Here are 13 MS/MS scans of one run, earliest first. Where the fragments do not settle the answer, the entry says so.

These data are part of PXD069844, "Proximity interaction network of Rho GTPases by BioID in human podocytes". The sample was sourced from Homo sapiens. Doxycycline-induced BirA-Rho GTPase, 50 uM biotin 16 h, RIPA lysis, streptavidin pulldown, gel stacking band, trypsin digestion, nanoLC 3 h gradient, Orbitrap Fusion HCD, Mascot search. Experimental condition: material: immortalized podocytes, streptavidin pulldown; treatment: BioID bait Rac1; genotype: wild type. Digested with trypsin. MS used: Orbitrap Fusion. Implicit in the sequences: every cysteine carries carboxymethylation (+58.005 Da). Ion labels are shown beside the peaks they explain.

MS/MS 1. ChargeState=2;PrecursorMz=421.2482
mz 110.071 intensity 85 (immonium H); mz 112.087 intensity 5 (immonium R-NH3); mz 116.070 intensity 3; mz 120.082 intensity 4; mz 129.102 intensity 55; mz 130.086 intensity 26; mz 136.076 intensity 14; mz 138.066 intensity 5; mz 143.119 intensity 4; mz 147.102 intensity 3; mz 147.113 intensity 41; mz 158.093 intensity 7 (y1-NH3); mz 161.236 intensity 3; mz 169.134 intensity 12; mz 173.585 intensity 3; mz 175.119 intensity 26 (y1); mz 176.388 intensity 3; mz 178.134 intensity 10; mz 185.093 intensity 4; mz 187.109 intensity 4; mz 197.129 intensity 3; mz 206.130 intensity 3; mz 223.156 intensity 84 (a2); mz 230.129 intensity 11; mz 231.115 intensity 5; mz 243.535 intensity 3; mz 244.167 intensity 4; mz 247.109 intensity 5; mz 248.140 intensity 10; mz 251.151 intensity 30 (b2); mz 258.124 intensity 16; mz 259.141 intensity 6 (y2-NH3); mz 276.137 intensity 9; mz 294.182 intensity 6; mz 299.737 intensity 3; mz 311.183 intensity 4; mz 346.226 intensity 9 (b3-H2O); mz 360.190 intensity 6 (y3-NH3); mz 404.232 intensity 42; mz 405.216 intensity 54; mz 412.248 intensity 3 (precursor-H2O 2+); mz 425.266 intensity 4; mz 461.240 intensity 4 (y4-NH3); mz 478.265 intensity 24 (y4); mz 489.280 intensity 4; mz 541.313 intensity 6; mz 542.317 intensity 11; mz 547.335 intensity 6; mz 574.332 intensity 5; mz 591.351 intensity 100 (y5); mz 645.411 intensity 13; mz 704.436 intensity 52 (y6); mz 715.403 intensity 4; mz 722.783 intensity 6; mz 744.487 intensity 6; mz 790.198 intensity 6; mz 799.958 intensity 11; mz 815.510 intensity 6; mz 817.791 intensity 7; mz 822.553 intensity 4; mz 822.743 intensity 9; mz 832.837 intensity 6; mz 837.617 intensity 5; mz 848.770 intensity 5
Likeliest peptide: HIITTTR
Confidence in the match: moderate

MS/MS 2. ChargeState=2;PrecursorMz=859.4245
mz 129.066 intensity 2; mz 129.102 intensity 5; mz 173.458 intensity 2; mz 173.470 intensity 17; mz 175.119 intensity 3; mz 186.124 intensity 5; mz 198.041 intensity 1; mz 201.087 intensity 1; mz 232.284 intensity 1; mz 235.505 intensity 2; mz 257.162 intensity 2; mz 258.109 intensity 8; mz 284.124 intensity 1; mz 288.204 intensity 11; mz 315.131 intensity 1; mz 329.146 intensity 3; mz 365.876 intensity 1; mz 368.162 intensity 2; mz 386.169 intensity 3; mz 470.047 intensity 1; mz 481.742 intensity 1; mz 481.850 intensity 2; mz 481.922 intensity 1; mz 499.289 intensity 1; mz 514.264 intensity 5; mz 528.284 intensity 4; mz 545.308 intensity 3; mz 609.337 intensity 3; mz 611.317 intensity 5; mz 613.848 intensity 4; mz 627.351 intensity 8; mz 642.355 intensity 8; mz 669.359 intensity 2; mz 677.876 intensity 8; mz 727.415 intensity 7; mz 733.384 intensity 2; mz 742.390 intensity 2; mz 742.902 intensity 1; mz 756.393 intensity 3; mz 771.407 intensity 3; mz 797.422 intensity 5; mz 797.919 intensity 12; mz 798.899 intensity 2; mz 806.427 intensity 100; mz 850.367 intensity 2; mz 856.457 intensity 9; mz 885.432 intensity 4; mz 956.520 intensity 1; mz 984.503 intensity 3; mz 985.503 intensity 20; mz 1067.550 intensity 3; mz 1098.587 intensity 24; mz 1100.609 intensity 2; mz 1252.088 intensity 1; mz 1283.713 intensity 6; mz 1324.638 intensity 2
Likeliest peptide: no peptide assigned

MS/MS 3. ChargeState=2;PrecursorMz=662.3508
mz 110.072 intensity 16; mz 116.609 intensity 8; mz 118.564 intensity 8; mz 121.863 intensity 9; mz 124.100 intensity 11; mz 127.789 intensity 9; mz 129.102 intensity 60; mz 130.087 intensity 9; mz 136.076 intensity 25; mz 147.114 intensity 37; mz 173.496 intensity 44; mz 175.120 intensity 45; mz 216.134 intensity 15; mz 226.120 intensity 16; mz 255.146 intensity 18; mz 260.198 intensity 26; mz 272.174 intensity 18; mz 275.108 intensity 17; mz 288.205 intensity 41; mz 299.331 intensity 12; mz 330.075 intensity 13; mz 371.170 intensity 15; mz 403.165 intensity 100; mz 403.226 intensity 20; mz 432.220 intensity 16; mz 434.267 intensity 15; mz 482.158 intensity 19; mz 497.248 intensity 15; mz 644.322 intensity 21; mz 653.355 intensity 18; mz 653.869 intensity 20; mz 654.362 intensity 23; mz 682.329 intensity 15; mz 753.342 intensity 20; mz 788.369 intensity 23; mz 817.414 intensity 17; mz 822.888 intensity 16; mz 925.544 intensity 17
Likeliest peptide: none found

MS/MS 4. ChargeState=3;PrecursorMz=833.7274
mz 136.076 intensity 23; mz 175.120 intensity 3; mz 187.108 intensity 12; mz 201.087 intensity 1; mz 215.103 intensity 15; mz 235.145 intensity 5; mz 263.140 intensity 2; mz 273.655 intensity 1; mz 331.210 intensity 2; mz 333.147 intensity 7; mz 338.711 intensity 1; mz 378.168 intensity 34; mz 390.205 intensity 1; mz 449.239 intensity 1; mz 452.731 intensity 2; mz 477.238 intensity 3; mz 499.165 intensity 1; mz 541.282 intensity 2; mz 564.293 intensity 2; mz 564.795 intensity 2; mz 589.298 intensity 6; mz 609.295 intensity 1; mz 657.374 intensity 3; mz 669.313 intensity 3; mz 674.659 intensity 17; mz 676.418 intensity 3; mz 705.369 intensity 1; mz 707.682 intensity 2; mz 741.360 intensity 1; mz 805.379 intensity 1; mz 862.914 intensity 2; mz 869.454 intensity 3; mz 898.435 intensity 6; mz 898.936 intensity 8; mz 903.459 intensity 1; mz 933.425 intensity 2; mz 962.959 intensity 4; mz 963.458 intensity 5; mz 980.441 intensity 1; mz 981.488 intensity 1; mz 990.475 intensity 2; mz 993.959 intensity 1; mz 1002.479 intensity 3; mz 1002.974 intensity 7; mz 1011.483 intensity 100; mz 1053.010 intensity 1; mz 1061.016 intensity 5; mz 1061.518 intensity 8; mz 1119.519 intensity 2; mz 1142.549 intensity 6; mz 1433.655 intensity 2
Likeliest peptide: no reliable match

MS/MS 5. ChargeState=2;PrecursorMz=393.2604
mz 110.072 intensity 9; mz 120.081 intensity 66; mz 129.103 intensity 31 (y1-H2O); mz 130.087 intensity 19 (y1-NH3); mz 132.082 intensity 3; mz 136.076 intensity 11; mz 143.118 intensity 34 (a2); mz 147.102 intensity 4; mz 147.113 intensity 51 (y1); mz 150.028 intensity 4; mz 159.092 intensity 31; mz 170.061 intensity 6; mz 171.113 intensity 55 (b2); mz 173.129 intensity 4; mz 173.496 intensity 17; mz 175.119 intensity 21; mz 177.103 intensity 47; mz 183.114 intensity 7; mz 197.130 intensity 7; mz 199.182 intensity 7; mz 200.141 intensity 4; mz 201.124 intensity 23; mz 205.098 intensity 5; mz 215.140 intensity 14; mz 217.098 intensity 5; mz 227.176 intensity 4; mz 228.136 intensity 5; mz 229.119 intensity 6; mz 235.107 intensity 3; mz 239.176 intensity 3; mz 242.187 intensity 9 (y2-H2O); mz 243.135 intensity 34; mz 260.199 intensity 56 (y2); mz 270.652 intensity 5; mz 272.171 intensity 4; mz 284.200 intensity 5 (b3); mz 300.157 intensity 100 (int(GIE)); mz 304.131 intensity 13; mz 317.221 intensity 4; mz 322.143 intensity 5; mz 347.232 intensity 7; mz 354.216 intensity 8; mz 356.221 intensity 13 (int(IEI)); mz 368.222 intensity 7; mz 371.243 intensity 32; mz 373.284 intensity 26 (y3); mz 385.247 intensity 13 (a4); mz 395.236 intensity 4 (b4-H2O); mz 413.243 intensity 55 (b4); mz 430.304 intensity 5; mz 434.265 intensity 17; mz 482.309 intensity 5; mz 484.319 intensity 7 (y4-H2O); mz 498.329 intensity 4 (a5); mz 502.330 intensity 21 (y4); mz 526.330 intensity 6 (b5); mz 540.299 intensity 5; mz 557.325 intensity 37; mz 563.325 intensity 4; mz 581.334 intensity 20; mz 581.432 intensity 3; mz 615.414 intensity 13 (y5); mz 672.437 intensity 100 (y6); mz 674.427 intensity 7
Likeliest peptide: IGIEIIK
Confidence in the match: strong
Elemental formula: C37H68N8O10; Theoretical neutral mass: 784.5058 Da; Intensity explained: 54%; Order not shown by the fragments: none

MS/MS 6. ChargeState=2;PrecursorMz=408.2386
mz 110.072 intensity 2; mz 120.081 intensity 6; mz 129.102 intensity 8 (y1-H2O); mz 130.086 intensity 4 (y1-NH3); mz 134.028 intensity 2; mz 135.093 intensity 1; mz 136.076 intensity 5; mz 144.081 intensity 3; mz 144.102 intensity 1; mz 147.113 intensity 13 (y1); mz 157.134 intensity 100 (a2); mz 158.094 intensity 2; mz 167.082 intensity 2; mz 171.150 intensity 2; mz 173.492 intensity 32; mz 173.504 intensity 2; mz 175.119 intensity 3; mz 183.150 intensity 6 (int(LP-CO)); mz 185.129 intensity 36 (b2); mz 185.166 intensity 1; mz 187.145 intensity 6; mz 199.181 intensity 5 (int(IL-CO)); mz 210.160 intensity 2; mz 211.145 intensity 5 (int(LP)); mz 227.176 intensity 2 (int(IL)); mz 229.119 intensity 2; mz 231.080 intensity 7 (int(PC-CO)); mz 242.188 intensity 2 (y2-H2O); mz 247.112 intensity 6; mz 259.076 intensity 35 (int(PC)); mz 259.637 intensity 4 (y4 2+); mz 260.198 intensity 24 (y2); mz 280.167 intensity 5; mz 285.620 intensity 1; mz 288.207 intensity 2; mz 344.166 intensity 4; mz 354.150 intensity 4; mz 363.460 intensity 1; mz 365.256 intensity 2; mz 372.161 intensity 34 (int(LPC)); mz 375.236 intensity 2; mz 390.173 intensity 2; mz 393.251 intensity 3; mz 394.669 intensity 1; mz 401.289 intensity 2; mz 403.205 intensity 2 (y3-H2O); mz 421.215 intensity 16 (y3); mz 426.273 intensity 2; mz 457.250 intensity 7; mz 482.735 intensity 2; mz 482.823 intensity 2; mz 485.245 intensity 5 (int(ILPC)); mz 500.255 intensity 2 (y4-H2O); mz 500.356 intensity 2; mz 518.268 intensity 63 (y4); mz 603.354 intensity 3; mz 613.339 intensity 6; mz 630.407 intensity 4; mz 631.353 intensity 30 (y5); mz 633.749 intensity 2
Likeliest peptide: AILPCIK
Confidence in the match: weak
Other possibilities: AIIPCIK [weak]

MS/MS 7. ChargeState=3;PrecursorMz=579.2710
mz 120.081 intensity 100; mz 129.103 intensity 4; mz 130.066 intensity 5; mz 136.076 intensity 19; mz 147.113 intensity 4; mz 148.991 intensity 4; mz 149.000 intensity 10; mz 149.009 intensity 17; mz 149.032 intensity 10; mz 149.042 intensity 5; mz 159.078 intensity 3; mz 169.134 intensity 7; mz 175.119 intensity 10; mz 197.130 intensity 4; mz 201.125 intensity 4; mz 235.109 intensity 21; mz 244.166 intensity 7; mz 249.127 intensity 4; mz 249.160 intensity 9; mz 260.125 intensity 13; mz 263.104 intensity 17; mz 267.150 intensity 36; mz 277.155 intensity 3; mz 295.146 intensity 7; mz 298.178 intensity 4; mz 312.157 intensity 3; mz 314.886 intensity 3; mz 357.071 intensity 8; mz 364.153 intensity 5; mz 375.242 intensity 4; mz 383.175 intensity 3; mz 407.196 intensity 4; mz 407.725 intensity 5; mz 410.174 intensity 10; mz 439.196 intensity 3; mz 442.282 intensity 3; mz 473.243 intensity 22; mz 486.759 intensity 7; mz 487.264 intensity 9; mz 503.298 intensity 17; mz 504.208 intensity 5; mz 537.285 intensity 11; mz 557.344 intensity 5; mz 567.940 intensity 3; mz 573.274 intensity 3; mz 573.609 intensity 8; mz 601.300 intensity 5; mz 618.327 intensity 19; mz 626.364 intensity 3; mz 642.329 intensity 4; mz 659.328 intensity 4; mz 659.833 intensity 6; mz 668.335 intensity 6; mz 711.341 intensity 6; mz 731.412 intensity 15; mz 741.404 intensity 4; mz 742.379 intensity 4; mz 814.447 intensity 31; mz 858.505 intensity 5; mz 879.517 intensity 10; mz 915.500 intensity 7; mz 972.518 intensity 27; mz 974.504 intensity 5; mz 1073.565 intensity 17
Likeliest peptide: unidentified

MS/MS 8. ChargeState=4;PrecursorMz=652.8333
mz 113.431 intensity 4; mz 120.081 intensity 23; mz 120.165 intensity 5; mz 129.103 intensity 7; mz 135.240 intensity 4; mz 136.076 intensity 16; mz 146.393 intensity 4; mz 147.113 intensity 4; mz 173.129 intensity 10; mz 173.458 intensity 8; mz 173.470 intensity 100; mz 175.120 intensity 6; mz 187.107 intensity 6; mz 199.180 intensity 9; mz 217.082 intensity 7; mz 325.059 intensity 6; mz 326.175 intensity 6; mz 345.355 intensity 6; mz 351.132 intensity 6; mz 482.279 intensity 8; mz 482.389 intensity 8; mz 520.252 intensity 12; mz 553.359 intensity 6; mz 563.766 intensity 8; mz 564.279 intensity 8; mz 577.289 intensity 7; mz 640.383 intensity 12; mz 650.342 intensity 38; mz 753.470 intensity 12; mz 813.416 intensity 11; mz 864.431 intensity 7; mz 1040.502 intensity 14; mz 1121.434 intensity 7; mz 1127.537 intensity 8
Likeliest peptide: unassigned

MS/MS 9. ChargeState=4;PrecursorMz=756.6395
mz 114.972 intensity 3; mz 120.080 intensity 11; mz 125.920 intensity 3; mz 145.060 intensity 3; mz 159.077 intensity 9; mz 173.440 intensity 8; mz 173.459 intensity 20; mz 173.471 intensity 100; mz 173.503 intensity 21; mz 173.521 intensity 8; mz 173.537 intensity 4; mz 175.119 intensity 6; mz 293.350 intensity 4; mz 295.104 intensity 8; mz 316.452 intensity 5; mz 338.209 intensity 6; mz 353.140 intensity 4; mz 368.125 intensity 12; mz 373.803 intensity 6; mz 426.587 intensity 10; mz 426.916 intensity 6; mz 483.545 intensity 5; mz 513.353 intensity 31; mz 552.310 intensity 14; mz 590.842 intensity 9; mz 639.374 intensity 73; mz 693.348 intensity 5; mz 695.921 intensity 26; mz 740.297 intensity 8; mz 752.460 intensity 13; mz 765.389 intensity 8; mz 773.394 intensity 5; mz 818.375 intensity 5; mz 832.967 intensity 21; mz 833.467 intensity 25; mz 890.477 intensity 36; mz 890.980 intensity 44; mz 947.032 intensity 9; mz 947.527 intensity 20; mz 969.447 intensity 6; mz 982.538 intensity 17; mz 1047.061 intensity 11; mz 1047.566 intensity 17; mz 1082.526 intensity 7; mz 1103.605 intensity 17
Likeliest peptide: no reliable match

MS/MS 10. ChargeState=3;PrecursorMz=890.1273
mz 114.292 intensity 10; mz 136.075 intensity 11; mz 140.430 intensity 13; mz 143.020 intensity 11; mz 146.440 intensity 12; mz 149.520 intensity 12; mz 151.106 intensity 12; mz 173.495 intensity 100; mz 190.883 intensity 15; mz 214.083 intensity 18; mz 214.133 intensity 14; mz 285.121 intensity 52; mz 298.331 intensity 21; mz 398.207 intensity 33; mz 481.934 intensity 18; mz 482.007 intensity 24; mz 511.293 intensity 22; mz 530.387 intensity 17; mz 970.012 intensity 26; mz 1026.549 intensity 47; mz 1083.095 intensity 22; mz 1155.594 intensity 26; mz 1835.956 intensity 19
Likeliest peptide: none found

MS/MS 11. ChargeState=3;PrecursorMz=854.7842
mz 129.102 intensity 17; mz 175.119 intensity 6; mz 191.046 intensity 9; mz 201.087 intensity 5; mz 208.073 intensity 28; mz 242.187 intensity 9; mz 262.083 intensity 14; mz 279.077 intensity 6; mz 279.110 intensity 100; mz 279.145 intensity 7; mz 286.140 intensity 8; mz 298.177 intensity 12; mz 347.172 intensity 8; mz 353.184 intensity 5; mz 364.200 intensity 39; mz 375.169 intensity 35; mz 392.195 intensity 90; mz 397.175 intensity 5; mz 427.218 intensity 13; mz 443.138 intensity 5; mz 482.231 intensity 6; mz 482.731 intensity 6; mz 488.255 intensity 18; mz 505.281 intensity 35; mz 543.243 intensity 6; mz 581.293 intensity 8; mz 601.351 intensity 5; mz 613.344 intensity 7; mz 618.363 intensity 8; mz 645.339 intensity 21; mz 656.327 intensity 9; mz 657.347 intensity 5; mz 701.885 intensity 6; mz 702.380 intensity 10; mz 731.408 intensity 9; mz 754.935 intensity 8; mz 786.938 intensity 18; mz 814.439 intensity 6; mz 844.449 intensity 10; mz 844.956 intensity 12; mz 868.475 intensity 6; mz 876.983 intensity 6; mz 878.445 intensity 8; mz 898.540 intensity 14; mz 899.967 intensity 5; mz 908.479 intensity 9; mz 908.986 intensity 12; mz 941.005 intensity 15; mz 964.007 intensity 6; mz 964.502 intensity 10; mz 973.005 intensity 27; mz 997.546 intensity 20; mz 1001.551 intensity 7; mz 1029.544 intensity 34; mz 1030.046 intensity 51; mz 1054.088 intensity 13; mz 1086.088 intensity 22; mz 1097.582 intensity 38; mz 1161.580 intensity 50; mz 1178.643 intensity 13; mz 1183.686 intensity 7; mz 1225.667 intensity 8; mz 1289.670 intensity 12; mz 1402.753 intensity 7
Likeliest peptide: no peptide assigned

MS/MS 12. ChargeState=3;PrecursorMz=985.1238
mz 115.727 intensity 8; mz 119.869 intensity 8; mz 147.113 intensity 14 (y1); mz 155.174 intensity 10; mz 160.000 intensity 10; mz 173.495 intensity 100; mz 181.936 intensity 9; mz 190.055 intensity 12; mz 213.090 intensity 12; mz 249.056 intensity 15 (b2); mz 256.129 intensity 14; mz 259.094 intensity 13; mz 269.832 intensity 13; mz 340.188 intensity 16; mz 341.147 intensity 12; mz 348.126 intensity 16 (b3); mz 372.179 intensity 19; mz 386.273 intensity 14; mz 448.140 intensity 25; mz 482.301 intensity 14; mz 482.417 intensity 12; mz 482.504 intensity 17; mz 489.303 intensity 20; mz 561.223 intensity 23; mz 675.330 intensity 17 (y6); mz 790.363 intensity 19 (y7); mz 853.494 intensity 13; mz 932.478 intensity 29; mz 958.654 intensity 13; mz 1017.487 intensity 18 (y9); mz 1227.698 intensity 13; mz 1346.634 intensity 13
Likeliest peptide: SCVLFNCAALASQIAAEQNLDNDEGLK
Confidence in the match: weak

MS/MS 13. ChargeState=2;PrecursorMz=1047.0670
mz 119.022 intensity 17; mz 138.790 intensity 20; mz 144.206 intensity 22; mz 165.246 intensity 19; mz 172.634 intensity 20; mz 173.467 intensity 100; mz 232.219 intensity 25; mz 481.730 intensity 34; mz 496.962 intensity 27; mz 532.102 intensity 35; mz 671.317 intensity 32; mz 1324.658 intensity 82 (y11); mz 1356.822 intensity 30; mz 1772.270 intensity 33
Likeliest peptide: LIGLSATLPNYEDVATFLR
Confidence in the match: weak